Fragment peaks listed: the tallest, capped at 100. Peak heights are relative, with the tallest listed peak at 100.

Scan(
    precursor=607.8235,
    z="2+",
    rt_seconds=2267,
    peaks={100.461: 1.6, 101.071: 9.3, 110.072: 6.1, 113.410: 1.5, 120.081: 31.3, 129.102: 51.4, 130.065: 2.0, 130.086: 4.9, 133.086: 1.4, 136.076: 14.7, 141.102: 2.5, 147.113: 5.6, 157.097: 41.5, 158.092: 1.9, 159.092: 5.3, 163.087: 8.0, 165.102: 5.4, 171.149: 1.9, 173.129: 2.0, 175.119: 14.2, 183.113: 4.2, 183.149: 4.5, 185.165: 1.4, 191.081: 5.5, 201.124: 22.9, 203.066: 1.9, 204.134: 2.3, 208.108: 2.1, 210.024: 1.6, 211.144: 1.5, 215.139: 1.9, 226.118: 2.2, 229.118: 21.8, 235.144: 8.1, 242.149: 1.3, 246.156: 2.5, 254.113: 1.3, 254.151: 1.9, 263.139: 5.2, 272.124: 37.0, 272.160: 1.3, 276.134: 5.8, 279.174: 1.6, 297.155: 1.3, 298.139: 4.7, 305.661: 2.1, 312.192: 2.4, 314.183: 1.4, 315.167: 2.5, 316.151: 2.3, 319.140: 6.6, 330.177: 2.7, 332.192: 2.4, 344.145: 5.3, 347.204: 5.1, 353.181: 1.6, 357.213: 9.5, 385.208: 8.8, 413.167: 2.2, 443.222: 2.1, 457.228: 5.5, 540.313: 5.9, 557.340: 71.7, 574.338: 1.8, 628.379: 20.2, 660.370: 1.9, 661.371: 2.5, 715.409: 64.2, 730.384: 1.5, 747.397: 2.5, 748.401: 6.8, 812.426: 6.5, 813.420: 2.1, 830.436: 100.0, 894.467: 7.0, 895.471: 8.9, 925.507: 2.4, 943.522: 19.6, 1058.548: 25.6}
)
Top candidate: [+43.0058]-LDIDSAPITAR (prob. 0.85); else anything else (prob. 0.15)
Mods: carbamylation on the N-terminus
Molecular formula: C51H87N15O19
Precursor error: +1.8 ppm
Share of listed intensity explained: 73%
Cleavages seen: 9 of 10
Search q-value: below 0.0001
Protein match: Pyruvate kinase PKM (Pkm, P52480)
Organism: Mus musculus
Labelled peaks:
- y1 +R, 175.119
- y2 +A, 246.156
- y3 +T, 347.204
- y5 +PI, 557.340
- y5^2, 279.174
- y6 +A, 628.379
- y7 +S, 715.409
- y8 +D, 830.436
- y9 +I, 943.522
- y10 +D, 1058.548
- b1 +[+43.0058]-L, 157.097
- b2 +D, 272.124
- b3 +I, 385.208
- y1-17, 158.092
- y3-17, 330.177
- y5-17, 540.313
- y8-18, 812.426
- y9-18, 925.507
- b2-18, 254.113
- a1, 129.102
- a3, 357.213
- internal-PI-28, 183.149
- internal-DI-28, 201.124
- internal-DS, 203.066
- internal-PI, 211.144
- internal-IT, 215.139
- internal-DI, 229.118
- internal-IDS-18, 298.139
- internal-PIT, 312.192
- internal-IDS, 316.151
- internal-DID, 344.145

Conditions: organism=Mus musculus. The sample: strain: NIH3T3; material: cell lysate; extract: biotinylated 20(S)-hydroxycholesterol probe pulldown. Digest: trypsin. Acquired with HCD fragmentation.